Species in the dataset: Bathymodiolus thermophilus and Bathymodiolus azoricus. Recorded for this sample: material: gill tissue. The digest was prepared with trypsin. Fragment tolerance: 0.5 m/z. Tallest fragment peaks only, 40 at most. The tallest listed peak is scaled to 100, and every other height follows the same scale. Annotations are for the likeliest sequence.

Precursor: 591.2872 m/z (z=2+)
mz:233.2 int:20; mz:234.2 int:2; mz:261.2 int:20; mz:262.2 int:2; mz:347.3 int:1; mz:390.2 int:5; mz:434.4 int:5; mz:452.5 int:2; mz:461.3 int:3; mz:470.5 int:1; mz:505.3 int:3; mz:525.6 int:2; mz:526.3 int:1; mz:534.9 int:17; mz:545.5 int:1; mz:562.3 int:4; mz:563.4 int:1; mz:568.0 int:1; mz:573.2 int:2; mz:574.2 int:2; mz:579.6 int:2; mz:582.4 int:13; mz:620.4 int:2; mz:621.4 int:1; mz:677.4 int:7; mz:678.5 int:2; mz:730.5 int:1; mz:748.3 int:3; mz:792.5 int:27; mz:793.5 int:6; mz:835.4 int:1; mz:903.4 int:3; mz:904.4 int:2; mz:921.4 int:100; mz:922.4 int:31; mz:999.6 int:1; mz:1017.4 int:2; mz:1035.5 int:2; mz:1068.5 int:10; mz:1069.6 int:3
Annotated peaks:
y3 347.3
y4 434.4
y5 562.3
y6 677.4
y7 792.5
y8 921.4
y8++ 461.3
y9 1068.5
y9++ 534.9
b2 261.2
b3 390.2
b4 505.3
b6 748.3
b7 835.4
b9 1035.5
y8-H2O 903.4
a2 233.2
p-H2O++ 582.4
y5 M+1 563.4
y6 M+1 678.5
y7 M+1 793.5
y8 M+1 922.4
y9 M+1 1069.6
Candidates, best first:
1) IFEDDQSTVK (99%)
Formula: C51H80N12O20
Error: -1.1 ppm
Share of listed intensity explained: 91%
Backbone bonds with an ion: 8 of 9
Residues whose order the peaks leave open: T8-V9